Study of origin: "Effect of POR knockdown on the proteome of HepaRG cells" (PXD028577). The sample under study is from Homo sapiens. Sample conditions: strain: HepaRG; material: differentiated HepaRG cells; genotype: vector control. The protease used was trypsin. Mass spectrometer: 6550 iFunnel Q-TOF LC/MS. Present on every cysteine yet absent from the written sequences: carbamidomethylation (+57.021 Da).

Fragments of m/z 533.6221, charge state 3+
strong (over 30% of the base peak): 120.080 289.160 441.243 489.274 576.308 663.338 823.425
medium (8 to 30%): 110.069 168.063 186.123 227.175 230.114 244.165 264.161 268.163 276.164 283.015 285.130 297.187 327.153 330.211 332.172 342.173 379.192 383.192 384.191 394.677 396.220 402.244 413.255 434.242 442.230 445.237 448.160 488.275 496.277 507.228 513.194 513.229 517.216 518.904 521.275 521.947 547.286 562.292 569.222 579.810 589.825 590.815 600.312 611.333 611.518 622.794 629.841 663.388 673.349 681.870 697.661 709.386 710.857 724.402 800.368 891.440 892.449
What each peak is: a3 186.123; internal-VPA 268.163; y3 289.160; y7++ 332.172; b4 342.173; internal-PAVD 383.192; internal-QVPA 396.220; y4 402.244; b5 441.243; y5 489.274; internal-PAVDI 496.277; b6-NH3 521.275; y6 576.308; y12++ 579.810; y7 663.338; b9 823.425; y9 891.440
Leading candidate: GGVQVPAVDISSSLGGR - 0.99
Elemental formula: C67H115N21O24; Precursor mass error: +1.3 ppm; Bonds covered: 9 of 16; From protein: Neuroblast differentiation-associated protein AHNAK (AHNAK, Q09666); Location: 271-287; Precursor neutral mass: 1597.844 Da